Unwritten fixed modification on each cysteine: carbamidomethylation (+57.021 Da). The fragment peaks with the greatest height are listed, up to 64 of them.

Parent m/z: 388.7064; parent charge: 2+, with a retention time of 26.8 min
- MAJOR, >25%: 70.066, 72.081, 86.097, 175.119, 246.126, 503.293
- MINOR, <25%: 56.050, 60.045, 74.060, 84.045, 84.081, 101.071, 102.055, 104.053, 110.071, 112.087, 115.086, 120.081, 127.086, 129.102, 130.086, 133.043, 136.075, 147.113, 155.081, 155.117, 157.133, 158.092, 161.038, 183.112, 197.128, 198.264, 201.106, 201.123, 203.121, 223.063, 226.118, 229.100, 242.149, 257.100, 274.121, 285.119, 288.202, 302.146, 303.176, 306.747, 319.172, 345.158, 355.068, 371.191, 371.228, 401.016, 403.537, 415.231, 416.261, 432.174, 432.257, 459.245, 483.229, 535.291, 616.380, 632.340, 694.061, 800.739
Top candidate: CIAIGSR
ID confidence: near certain, 99%
Chemical formula: C31H57N11O10S | Share of listed intensity explained: 52% | Bond coverage: 5 of 6 | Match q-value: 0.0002 | Source protein: Proteasome subunit alpha type (A0A5K4F0M9) | Protein positions: 158-164 | Taxon: Schistosoma mansoni
Peak identities: 503.293 [y5] | 246.126 [a2] | 86.097 [L/I immonium] | 175.119 [y1] | 432.257 [y4] | 133.043 [a1] | 60.045 [S immonium] | 274.121 [b2] | 302.146 [y3-NH3] | 319.172 [y3] | 345.158 [b3] | 158.092 [y1-NH3] | 242.149 [internal-AIG] | 415.231 [y4-NH3] | 112.087 [R-NH3 immonium] | 616.380 [y6]

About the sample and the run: Sample source (organism): Schistosoma mansoni. Recorded for this sample: material: esophageal fragment of adult worm; time: adult, 45 days after mouse infection. Proteins were cut into peptides with trypsin. Spectrometer: Q Exactive HF.